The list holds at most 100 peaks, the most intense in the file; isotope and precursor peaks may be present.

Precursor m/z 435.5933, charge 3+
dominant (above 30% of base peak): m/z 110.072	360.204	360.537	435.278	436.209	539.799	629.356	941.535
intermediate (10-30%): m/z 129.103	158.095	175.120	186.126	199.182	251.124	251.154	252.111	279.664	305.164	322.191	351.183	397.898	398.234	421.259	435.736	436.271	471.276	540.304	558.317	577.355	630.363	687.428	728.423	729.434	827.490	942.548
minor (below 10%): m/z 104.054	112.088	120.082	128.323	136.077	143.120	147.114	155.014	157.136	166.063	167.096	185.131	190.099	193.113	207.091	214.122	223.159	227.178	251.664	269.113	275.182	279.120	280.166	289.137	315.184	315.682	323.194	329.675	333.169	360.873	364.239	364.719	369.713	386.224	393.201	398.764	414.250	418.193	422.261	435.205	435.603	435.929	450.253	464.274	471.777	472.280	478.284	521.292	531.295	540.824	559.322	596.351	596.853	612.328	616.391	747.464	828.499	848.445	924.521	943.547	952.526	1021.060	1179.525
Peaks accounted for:
* 110.07 = immonium H
* 112.09 = immonium R-17
* 120.08 = immonium F
* 158.10 = y1-17
* 175.12 = y1
* 186.13 = internal NV-28
* 199.18 = a2
* 214.12 = internal NV
* 223.16 = internal LH-28
* 227.18 = b2
* 251.15 = internal LH
* 252.11 = internal HN
* 279.66 = y4^2
* 280.17 = y4^2 iso1
* 305.16 = y2-17
* 315.18 = y5^2
* 322.19 = y2
* 323.19 = y2 iso1
* 351.18 = internal HNV
* 360.20 = y9^3
* 360.54 = y9^3 iso1
* 360.87 = y9^3 iso2
* 364.24 = b3
* 364.72 = y6^2
* 397.90 = y10^3
* 398.23 = y10^3 iso1
* 414.25 = y7^2
* 421.26 = y3
* 422.26 = y3 iso1
* 450.25 = internal HNVV
* 471.28 = y8^2
* 471.78 = y8^2 iso1
* 472.28 = y8^2 iso2
* 478.28 = b4
* 531.30 = y9-17^2
* 539.80 = y9^2
* 540.30 = y9^2 iso1
* 558.32 = y4
* 559.32 = y4 iso1
* 577.36 = b5
* 596.35 = y10^2
* 596.85 = y10^2 iso1
* 612.33 = y5-17
* 629.36 = y5
* 630.36 = y5 iso1
* 728.42 = y6
* 747.46 = b7
* 827.49 = y7
* 828.50 = y7 iso1
* 924.52 = y8-17
* 941.54 = y8
Rank 1: ILHNVVAHVFR [99%]
Monoisotopic mass: 1303.7513 Da
Error: +5.2 ppm
Intensity explained: 64%
Bonds covered: 10 of 10

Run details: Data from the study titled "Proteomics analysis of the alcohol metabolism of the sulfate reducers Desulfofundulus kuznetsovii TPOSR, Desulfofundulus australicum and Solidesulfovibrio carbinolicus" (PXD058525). Sample conditions: material: cells; genotype: wild type; treatment: electron donor: methanol; dose: 20 mM; medium: sulfate basal medium with cobalt and vitamin B12; time: mid-exponential phase. Protease: trypsin. Instrument: Orbitrap Exploris 480 (fragmentation by HCD).